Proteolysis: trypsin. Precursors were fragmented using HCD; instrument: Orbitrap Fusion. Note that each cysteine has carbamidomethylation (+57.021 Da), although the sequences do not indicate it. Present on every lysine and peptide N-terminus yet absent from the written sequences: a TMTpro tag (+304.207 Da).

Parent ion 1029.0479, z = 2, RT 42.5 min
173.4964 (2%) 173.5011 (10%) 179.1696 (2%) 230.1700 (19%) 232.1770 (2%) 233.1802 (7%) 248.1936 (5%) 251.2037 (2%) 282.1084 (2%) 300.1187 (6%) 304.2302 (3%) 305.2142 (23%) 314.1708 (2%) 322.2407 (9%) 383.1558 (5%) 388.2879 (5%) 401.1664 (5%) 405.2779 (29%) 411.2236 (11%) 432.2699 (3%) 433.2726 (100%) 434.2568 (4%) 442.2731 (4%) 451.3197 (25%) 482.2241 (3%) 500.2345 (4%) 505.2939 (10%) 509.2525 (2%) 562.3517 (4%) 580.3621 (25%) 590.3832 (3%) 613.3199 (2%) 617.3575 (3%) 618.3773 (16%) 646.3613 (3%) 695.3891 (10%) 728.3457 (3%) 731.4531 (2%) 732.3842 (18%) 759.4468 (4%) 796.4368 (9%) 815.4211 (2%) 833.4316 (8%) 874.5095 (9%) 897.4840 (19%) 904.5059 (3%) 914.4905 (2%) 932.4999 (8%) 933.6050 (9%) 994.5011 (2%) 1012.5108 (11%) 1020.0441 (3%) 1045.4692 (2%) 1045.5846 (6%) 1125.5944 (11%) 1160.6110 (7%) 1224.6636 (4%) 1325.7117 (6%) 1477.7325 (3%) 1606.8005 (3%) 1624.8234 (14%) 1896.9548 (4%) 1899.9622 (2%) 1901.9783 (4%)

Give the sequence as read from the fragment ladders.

Converting the precursor at m/z 1029.0479 (2+) to neutral mass gives 2056.081 Da.

From a start of water plus a proton (19.018), the y ions read from the C-terminal end:
y1 451.3197: +432.3019 = K(+304.21)
y2 580.3621: +129.0424 = E
y3 695.3891: +115.0270 = D
y4 796.4368: +101.0477 = T
y5 897.4840: +101.0472 = T
y6 1012.5108: +115.0268 = D
y7 1125.5944: +113.0836 = L/I
y8 1224.6636: +99.0692 = V
y9 1325.7117: +101.0481 = T
y 1624.8234: +299.1117 = residues left unassigned
Delta (MH+ - last y): 432.27 = Q with the terminal +304.21

b-ion ladder, read starting at the N-terminus, from a single proton (1.007):
b1 433.2726: +432.2653 = Q with the terminal +304.21
b3 617.3575: +184.0849 = a gap (could be P + S, in either order)
b4 732.3842: +115.0267 = D
b5 833.4316: +101.0474 = T
b6 932.4999: +99.0683 = V
b7 1045.5846: +113.0847 = L/I
b8 1160.6110: +115.0264 = D
b 1477.7325: +317.1215 = a gap (could be M + W, in either order)
Mass difference, last b ion to MH+ minus H2O: 561.35 = a gap (could be E + K(+304.21), in either order)

What the steps support is Q[184.0849]DTVLDTTDEK; they leave the rest open. Read L as L or I.

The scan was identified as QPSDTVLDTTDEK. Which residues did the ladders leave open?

184.0849 Da is PS, whose residues add up to 184.085.
Total: 2056.082 Da calculated, 2056.081 Da from the precursor.

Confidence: 0.99
Identified fragments:
* 451.3197 = y1 +K
* 580.3621 = y2 +E
* 695.3891 = y3 +D
* 796.4368 = y4 +T
* 897.4840 = y5 +T
* 1012.5108 = y6 +D
* 1125.5944 = y7 +L
* 1224.6636 = y8 +V
* 1325.7117 = y9 +T
* 1624.8234 = y12 +PSD
* 433.2726 = b1 +Q
* 617.3575 = b3 +PS
* 732.3842 = b4 +D
* 833.4316 = b5 +T
* 932.4999 = b6 +V
* 1045.5846 = b7 +L
* 1160.6110 = b8 +D
* 1477.7325 = b11 +TTD
* 562.3517 = y2-H2O
* 994.5011 = y6-H2O
* 815.4211 = b5-H2O
* 914.4905 = b6-H2O
* 405.2779 = a1
* 904.5059 = a6
* 1020.0441 = precursor-H2O(2+)
* 282.1084 = int. PSD-H2O
* 300.1187 = int. PSD
* 401.1664 = int. PSDT
* 500.2345 = int. PSDTV
* 613.3199 = int. PSDTVL
* 305.2142 = tag ion